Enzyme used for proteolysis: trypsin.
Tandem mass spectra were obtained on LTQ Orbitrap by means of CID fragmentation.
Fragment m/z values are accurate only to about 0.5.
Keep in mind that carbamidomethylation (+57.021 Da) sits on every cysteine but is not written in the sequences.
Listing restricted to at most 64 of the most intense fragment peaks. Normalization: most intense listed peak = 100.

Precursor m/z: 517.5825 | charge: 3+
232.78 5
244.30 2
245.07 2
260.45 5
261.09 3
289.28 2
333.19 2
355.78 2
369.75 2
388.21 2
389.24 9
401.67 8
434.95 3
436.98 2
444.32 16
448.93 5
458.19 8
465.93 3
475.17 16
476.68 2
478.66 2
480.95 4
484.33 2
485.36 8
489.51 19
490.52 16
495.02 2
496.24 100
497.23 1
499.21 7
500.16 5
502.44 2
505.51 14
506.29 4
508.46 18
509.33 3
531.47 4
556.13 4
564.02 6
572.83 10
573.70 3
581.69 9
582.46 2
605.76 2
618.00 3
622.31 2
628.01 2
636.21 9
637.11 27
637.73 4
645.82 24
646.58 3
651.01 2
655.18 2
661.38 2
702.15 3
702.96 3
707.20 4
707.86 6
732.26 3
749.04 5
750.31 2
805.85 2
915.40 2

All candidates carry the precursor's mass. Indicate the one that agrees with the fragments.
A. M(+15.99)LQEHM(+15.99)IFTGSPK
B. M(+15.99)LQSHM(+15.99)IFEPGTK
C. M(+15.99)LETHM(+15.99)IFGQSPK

A: M(+15.99)LQEHM(+15.99)IFTGSPK.

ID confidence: very strong
Peak labels:
- 261.09: b2
- 389.24: b3
- 401.67: b6^2
- 458.19: b7^2
- 508.46: y9-H2O^2
- 572.83: y10-H2O^2
- 581.69: y10^2
- 636.21: y6
- 915.40: b7